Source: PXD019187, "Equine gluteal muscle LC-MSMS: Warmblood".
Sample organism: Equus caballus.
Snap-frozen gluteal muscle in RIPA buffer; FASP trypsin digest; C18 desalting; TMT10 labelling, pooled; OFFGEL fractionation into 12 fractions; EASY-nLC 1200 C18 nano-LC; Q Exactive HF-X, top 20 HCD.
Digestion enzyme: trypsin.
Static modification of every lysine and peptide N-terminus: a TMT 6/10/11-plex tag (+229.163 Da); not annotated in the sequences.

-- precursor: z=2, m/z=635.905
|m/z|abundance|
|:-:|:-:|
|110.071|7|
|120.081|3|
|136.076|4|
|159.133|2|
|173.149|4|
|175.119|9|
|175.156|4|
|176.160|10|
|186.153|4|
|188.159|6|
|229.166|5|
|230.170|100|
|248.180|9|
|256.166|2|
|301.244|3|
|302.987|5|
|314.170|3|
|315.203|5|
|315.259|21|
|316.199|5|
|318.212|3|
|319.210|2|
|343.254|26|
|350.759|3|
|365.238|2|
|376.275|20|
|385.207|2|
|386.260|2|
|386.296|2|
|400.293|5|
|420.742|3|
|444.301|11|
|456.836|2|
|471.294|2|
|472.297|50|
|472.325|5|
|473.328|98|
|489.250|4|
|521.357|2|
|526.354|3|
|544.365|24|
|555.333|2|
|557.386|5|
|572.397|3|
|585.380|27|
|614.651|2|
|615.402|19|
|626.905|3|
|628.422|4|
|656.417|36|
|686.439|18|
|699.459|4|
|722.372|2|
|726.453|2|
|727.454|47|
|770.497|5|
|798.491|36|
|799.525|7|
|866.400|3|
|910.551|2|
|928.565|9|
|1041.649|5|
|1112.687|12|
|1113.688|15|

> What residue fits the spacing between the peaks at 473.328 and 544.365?
The gap comes to 71.037. The residue that fits is alanine (A), residue mass 71.037.

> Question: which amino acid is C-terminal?
It is lysine (K).

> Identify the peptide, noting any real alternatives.
LELAAAPK
Confidence in the match: 0.99

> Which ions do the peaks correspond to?
y1 at 376.275, y2 at 473.328, y3 at 544.365, y4 at 615.402, y5 at 686.439, y6 at 799.525, y7 at 928.565, b1 at 343.254, b2 at 472.297, b3 at 585.380, b4 at 656.417, b5 at 727.454, b6 at 798.491, y3-18 at 526.354, y7-18 at 910.551, a1 at 315.259, a2 at 444.301, a3 at 557.386, a4 at 628.422, a5 at 699.459, a6 at 770.497, p-18^2 at 626.905, int LAA at 256.166, int ELA at 314.170, int ELAA at 385.207, intact tag at 230.170

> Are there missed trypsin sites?
It has none.

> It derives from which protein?
Titin (TTN, A0A5F5PKC5), residues 13884 to 13891.

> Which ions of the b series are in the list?
b1, b2, b3, b4, b5 and b6.

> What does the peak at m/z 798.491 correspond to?
At m/z 798.491: b6, corresponding to the first 6 residues (LELAAA), charge 1+.